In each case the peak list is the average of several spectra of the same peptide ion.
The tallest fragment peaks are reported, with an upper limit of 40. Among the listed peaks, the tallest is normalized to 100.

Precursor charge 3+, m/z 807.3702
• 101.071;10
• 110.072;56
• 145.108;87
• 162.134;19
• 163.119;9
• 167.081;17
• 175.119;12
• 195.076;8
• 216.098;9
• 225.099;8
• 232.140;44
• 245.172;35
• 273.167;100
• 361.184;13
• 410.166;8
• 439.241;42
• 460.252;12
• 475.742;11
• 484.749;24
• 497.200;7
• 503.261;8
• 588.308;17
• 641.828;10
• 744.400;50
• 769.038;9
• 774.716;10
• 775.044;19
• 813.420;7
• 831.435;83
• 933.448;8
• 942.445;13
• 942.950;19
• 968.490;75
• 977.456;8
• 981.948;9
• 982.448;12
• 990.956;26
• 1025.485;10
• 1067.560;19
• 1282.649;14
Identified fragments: 175.119 (y1+ +R) | 232.140 (y2+ +G) | 361.184 (y3+ +E) | 460.252 (y4+ +V) | 588.308 (y5+ +Q) | 744.400 (y7+ +GV) | 831.435 (y8+ +S) | 968.490 (y9+ +H) | 484.749 (y9++) | 1067.560 (y10+ +V) | 1282.649 (y12+ +SQ) | 641.828 (y12++) | 942.445 (y18++) | 273.167 (b1+ +(itraq4)-Q) | 813.420 (y8-H2O+) | 475.742 (y9-H2O++) | 933.448 (y18-H2O++) | 1025.485 (y20-H3PO4++) | 439.241 (b3-H3PO4+) | 245.172 (a1+) | 774.716 (parent-H3PO4+++) | 216.098 (int(SQ)) | 225.099 (int(HS)) | 101.071 (Imm-Q) | 110.072 (Imm-H) | 145.108 (intact tag) | 775.044 (parent-H3PO4+++ M+1) | 942.950 (y18++ M+1)
Candidate sequences:
- (itraq4)-QPS(ph)PSQSSDSQVHSGVQVEGR	highly likely, 95%
Mods: an iTRAQ 4-plex tag on the N-terminus and phosphorylation on S3
Molecular formula: C92[13C]3H155N31[15N]O40P
Share of listed intensity explained: 85%
Bond coverage: 12 of 20
Stretches of unproven order: P2-S3, P4-D9, S10-Q11, G15-V16

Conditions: The sample was obtained from Mus musculus. Peptide fragmentation: HCD.